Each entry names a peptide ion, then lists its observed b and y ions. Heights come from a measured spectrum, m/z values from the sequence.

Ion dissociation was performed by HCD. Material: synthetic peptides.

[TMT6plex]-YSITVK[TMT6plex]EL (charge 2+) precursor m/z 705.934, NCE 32
393.234 68 b1
480.266 39 b2
575.865 68 b6^2
593.350 38 b3
618.402 50 y3
640.387 100 b7^2
694.397 37 b4
717.471 25 y4
793.466 34 b5
818.518 53 y5
931.603 19 y6
1018.635 69 y7

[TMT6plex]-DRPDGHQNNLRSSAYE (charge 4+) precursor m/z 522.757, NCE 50
148.060 72 y1
251.153 15 b2^2
303.158 6 b6^3
311.124 10 y2
345.197 25 b1
345.844 6 b7^3
357.193 100 b4^2
383.858 14 b8^3
385.703 12 b5^2
421.872 10 b9^3
454.233 44 b6^2
501.298 5 b2
511.601 10 b11^3
569.622 4 b13^3
575.284 17 b8^2
632.305 44 b9^2
688.847 9 b10^2
712.326 5 y6
713.378 23 b4
907.458 6 b6

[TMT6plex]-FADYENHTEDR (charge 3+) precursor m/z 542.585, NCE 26
175.119 43 y1
290.146 30 y2
329.151 40 y5^2
377.239 2 b1
386.173 49 y6^2
419.188 15 y3
448.276 4 b2
450.694 6 y7^2
520.236 81 y4
532.226 89 y8^2
553.759 28 b7^2
563.303 100 b3
604.283 15 b8^2
657.295 28 y5
668.804 19 b9^2
771.338 23 y6
855.409 47 b5
900.381 4 y7
969.452 43 b6

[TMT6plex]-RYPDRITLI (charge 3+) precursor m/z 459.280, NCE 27
132.102 67 y1
193.639 24 b1^2
245.186 16 y2
275.171 24 b2^2
381.211 100 b4^2
566.327 8 b7^2
615.419 27 y5
622.869 24 b8^2
827.499 14 y7
990.562 8 y8

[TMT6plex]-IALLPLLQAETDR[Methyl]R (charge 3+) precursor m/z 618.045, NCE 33
173.121 100 y2^2
175.119 12 y1
230.635 2 y3^2
281.159 10 y4^2
343.254 10 b1
345.236 7 y2
345.680 1 y5^2
381.199 2 y6^2
414.291 8 b2
445.228 3 y7^2
501.770 4 y8^2
527.375 16 b3
561.310 2 y4
606.838 8 y10^2
640.460 46 b4
663.380 2 y11^2
690.353 2 y5
719.922 3 y12^2
755.441 7 y13^2
761.390 2 y6
839.509 3 b13^2
850.596 10 b6
889.449 2 y7
963.680 4 b7
1291.819 1 b10
1507.893 4 b12
1509.875 4 y13

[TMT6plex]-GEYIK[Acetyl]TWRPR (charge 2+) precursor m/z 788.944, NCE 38
175.119 30 y1
272.172 97 y2
287.192 36 b1
416.234 100 b2
428.273 12 y3
431.747 4 b5^2
499.798 4 y7^2
579.298 79 b3
581.330 10 y8^2
614.352 16 y4
653.361 34 b8^2
692.382 52 b4
701.888 10 b9^2
715.400 13 y5
862.487 52 b5
885.505 13 y6
963.535 32 b6
998.589 6 y7
1149.614 9 b7
1161.653 10 y8
1305.715 5 b8

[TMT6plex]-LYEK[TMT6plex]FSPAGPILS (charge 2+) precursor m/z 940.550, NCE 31
219.134 2 y2
343.254 8 b1
429.271 6 y4
486.292 4 y5
506.318 3 b2
613.863 20 b6^2
635.360 5 b3
654.382 12 y7
662.389 2 b7^2
697.908 31 b8^2
726.419 45 b9^2
741.414 3 y8
774.945 17 b10^2
831.487 100 b11^2
888.029 70 b12^2
992.618 3 b4
1139.687 4 b5
1226.719 11 b6
1245.740 1 y10
1394.808 5 b8
1451.830 4 b9
1537.846 2 y12

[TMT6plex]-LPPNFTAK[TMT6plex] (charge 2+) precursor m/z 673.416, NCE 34
343.254 69 b1
376.276 11 y1
440.307 4 b2
447.313 10 y2
453.766 11 y6^2
502.292 100 y7^2
548.361 9 y3
651.403 2 b4
695.429 6 y4
809.472 5 y5
906.525 10 y6
1003.577 45 y7